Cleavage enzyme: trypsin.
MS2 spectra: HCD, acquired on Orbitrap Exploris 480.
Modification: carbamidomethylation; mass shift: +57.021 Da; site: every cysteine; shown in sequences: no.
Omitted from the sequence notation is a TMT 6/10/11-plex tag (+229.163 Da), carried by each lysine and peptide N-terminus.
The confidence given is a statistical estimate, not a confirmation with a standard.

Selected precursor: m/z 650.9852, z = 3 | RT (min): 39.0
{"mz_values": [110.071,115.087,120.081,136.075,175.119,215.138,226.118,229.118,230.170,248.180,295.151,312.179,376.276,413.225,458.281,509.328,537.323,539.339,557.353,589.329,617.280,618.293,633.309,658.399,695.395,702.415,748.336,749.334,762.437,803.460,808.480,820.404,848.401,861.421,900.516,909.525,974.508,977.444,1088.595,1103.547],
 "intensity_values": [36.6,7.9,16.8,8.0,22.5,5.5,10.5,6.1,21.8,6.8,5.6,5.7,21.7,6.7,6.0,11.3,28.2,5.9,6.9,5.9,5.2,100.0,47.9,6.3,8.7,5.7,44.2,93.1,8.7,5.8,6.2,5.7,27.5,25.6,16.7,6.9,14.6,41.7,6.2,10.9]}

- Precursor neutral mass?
  Subtract 1.00728 from the m/z and multiply the result by 3: 1949.934 Da.

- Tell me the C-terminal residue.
  R, that is, arginine.

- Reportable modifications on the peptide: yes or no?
  None.

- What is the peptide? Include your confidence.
  DSADMVELLDGYTHR
Est. probability: 0.99

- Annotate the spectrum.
  175.12 is y1 +R | 312.18 is y2 +H | 413.23 is y3 +T | 633.31 is y5 +GY | 748.34 is y6 +D | 861.42 is y7 +L | 974.51 is y8 +L | 1103.55 is y9 +E | 618.29 is b4 | 749.33 is b5 +M | 848.40 is b6 +V | 977.44 is b7 +E | 295.15 is y2-NH3 | 820.40 is a6 | 229.12 is internal VE | 110.07 is imm. H | 136.08 is imm. Y | 230.17 is intact tag

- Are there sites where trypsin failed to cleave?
  No missed cleavages.

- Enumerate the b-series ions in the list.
  b4, b5, b6 and b7.

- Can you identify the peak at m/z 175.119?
  The peak at m/z 175.119 is assigned to y1, which represents the last residue (R), charge 1+.